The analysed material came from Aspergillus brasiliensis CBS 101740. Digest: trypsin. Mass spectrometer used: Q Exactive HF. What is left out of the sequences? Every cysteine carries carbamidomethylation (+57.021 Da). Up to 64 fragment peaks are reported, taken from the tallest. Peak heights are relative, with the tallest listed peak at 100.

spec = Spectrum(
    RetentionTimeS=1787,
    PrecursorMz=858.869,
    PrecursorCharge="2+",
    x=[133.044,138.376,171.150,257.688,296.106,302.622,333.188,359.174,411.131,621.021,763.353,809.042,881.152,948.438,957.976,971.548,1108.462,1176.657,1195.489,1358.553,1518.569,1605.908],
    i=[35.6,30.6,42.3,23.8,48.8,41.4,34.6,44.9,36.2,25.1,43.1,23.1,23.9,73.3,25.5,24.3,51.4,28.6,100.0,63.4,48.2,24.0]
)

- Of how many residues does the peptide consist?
  Number of residues: 15.

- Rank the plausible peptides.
  VVCYSCGQSDLDASR (firm)

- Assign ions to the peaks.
  133.044 (C(cam) immonium), 171.150 (a2+), 333.188 (y3+), 359.174 (b3+), 411.131 (int(CYS)), 763.353 (y7+), 948.438 (y9+), 1108.462 (y10+), 1195.489 (y11+), 1358.553 (y12+), 1518.569 (y13+)

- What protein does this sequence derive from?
  Ubiquitin carboxyl-terminal hydrolase (ASPBRDRAFT_191639, A0A1L9UV15), residues 108 to 122.

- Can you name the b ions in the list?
  b3.

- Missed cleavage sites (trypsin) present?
  Missed cleavages: none.

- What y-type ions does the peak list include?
  y3, y7, y9, y10, y11, y12 and y13.